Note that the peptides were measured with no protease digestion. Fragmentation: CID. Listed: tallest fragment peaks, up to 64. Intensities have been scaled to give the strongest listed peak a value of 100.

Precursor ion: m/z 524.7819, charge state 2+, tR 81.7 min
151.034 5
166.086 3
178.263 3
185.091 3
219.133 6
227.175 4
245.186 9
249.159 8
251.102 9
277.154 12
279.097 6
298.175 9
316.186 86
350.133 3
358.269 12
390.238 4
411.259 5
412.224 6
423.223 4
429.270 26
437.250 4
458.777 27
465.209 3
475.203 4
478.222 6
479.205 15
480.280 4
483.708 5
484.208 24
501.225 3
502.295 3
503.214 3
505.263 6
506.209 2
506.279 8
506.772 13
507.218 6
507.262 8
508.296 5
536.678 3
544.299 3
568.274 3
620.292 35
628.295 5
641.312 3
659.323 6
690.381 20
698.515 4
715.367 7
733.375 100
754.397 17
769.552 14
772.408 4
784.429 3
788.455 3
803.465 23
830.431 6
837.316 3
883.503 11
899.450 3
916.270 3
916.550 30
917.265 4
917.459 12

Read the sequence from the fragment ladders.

The 2+ precursor ion, m/z 524.7819, has neutral mass 1047.549 Da.

For the y series, read from the C-terminus and start from water plus a proton (19.018):
y2 219.133: +200.115 = a gap that may be L/I + S, or T + V (this step gives no order)
y3 316.186: +97.053 = P
y4 429.270: +113.084 = L/I
y5 544.299: +115.029 = D
y6 659.323: +115.024 = D
y7 772.408: +113.085 = L/I
Delta (MH+ - last y): 276.15 = a gap that may be L/I + Y (this step gives no order)

b series, N-terminal end first, starting from the mass of a proton (1.007):
b2 277.154: +276.147 = a gap that may be L/I + Y (this step gives no order)
b3 390.238: +113.084 = L/I
b4 505.263: +115.025 = D
b5 620.292: +115.029 = D
b6 733.375: +113.083 = L/I
b7 830.431: +97.056 = P
b8 917.459: +87.028 = S
Whole peptide (MH+, less water) minus the last b ion: 113.09 = L/I

These singly charged ions give only part of the sequence: (276.147 Da)LDDLPSL. L = Leu or Ile.

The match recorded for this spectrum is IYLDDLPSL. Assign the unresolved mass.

IY accounts for the 276.147 gap (calc. 276.147).
Total: 1047.549 Da calculated, 1047.549 Da from the precursor.

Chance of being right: 0.99
What each peak is: 185.091 internal PS; 219.133 y(2); 249.159 a(2); 277.154 b(2); 298.175 y(3)-H2O; 316.186 y(3); 390.238 b(3); 411.259 y(4)-H2O; 429.270 y(4); 505.263 b(4); 544.299 y(5); 620.292 b(5); 641.312 y(6)-H2O; 659.323 y(6); 715.367 b(6)-H2O; 733.375 b(6); 754.397 y(7)-H2O; 772.408 y(7); 830.431 b(7); 899.450 b(8)-H2O; 917.459 b(8)